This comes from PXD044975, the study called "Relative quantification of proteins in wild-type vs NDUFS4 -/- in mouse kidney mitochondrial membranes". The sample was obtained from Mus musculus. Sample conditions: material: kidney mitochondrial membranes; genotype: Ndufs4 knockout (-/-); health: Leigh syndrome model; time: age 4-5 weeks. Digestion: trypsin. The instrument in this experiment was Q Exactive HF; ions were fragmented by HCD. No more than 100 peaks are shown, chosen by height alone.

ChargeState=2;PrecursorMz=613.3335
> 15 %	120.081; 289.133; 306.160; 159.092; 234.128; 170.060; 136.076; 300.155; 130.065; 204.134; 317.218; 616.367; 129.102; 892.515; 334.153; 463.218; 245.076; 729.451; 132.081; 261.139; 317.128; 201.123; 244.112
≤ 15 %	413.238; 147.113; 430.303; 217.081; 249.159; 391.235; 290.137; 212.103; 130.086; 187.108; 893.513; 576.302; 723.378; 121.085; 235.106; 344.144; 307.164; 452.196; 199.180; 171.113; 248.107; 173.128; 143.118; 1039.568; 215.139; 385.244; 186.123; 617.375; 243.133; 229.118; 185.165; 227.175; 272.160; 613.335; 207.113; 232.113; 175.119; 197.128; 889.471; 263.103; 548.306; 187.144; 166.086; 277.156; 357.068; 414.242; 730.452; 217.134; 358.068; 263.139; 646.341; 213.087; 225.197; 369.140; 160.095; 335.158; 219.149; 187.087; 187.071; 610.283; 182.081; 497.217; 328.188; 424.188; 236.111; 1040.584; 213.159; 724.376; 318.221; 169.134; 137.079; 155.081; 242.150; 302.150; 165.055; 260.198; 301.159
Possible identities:
1. WFYIGEIIGK, probability 99%
PTMs: none
Molecular formula: C62H88N12O14
Calculated monoisotopic mass: 1224.6543 Da
Matched intensity: 49%
Cleavages seen: 8 of 9
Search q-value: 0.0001
Protein: ATP synthase F(0) complex subunit g, mitochondrial (Atp5mg, Q9CPQ8)
Organism: Mus musculus
Measured neutral mass: 1224.652 Da
Assigned peaks:
ion	m/z
Imm-F	120.081
Imm-F isotope	121.085
y(1)-H2O	129.102
y(1)-NH3	130.086
Imm-Y	136.076
Imm-Y isotope	137.079
y(1)	147.113
Imm-W	159.092
Imm-W isotope	160.095
y(2)-H2O	186.123
y(2)-NH3	187.108
y(2)	204.134
int IGE	300.155
int IGE isotope	301.159
a(2)	306.160
a(2) isotope	307.164
y(3)	317.218
y(3) isotope	318.221
b(2)	334.153
b(2) isotope	335.158
int IGEI	413.238
int IGEI isotope	414.242
y(4)	430.303
int YIGE	463.218
b(3)	497.217
prec²⁺	613.335
y(6)	616.367
y(6) isotope	617.375
y(7)	729.451
y(7) isotope	730.452
y(8)	892.515
y(8) isotope	893.513
y(9)	1039.568